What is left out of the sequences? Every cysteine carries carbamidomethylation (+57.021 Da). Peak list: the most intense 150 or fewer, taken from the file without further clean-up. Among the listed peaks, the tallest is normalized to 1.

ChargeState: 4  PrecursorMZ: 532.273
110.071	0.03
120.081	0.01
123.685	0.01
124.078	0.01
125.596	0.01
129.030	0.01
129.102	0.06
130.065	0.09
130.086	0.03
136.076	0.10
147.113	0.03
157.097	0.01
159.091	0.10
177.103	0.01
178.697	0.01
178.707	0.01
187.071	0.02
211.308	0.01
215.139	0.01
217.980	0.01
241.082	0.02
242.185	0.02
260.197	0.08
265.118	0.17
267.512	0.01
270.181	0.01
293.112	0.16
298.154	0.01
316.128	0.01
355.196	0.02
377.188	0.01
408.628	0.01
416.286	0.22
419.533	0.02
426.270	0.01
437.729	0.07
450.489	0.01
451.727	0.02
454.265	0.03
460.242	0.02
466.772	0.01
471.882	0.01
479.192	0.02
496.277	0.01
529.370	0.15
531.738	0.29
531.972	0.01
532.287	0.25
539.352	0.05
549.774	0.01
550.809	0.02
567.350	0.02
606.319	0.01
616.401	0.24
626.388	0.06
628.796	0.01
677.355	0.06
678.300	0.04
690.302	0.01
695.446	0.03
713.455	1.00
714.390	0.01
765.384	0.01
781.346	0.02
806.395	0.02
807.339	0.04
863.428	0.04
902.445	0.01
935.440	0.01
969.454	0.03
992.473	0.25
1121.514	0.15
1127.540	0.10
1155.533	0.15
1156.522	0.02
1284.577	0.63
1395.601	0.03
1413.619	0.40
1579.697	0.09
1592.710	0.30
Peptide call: YEWKPHGAWEEPSLGVLK (confidence 0.99)
PTMs: none
Formula: C101H144N24O27
Calculated mass: 2125.0633 Da
Explained intensity: 65%
Cleavages seen: 11 of 17
Protein: B-cell receptor CD22 (CD22, P20273)
Position in protein: 454-471
Taxon: Homo sapiens
Ion assignments: H immonium = 110.071 | y1-H2O = 129.102 | y1-NH3 = 130.086 | Y immonium = 136.076 | y1 = 147.113 | internal GV = 157.097 | W immonium = 159.091 | y2-H2O = 242.185 | y2 = 260.197 | a2 = 265.118 | internal LGV = 270.181 | b2 = 293.112 | internal EW = 316.128 | internal PSLG = 355.196 | y4 = 416.286 | internal PSLGV = 454.265 | b11 3+ = 471.882 | b3 = 479.192 | y5 = 529.370 | internal PSLGVL = 567.350 | y11-NH3 2+ = 606.319 | y6 = 616.401 | internal PHGAWE = 678.300 | y7-H2O = 695.446 | y7 = 713.455 | b8 = 969.454 | a9 = 1127.540 | b9 = 1155.533 | b10 = 1284.577 | b11-H2O = 1395.601 | b11 = 1413.619 | b13-H2O = 1579.697

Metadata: Source species: Homo sapiens. Experimental condition: strain: Jurkat T cells with Raji B cells; material: cell lysate; extract: Strep-Tactin affinity purification of PD-1 complexes. Enzyme: trypsin. Spectra from Orbitrap Fusion Lumos. The software merged each recognised isotope cluster into one peak at charge 1.